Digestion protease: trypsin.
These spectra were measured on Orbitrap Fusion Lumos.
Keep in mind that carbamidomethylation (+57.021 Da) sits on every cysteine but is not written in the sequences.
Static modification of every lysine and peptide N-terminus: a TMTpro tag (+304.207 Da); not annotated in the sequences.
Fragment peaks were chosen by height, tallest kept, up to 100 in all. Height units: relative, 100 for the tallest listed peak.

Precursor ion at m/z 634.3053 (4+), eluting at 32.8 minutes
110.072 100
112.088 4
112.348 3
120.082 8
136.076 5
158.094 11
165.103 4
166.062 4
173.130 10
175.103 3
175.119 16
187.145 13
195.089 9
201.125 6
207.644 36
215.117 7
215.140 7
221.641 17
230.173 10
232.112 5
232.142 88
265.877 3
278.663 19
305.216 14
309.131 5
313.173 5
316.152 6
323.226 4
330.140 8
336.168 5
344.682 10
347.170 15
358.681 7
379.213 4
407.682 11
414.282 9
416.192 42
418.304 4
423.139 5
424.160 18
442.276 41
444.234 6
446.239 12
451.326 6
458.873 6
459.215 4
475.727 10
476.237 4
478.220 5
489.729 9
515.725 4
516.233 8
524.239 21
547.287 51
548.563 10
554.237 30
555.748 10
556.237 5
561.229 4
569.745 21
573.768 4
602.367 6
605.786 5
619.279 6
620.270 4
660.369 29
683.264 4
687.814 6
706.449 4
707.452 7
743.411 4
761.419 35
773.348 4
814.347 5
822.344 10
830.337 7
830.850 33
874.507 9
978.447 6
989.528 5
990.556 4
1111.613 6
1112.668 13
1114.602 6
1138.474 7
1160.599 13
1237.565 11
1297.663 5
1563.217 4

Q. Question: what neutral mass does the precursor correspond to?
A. Take the m/z, subtract 1.00728, multiply what remains by 4, and you get 2533.192 Da.

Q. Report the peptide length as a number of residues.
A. The peptide is 19 residues long.

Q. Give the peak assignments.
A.
m/z 175.12: y1
m/z 232.14: y2
m/z 347.17: y3
m/z 446.24: y4
m/z 547.29: y5
m/z 660.37: y6
m/z 761.42: y7
m/z 874.51: y8
m/z 989.53: y9
m/z 1160.60: y11
m/z 1297.66: y12
m/z 442.28: b1
m/z 221.64: b1++
m/z 278.66: b2++
m/z 358.68: b3++
m/z 416.19: b4++
m/z 978.45: b5
m/z 489.73: b5++
m/z 1138.47: b6
m/z 569.75: b6++
m/z 1237.57: b7
m/z 619.28: b7++
m/z 687.81: b8++
m/z 458.87: b8+++
m/z 773.35: b10++
m/z 830.85: b11++
m/z 554.24: b11+++
m/z 158.09: y1-NH3
m/z 215.12: y2-NH3
m/z 330.14: y3-NH3
m/z 743.41: y7-H2O
m/z 814.35: b4-NH3
m/z 407.68: b4-NH3++
m/z 561.23: b6-NH3++
m/z 822.34: b11-NH3++
m/z 414.28: a1
m/z 173.13: int. TV-CO
m/z 187.15: int. IT-CO
m/z 195.09: int. HG
m/z 201.13: int. TV
m/z 215.14: int. IT
m/z 309.13: int. HGN
m/z 316.15: int. TVD
m/z 423.14: int. CDF
m/z 424.16: int. HGND
m/z 110.07: imm. H
m/z 112.09: imm. R-NH3
m/z 120.08: imm. F
m/z 305.22: whole tag

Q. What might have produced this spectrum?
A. HNCDFCVHGNDITLTVDGR
P(correct): 0.99

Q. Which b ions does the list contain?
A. b1, b2, b3, b4, b5, b6, b7, b8, b10 and b11.

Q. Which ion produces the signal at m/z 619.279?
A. That peak, m/z 619.279, is b7++: the first 7 residues (HNCDFCV), charge 2+.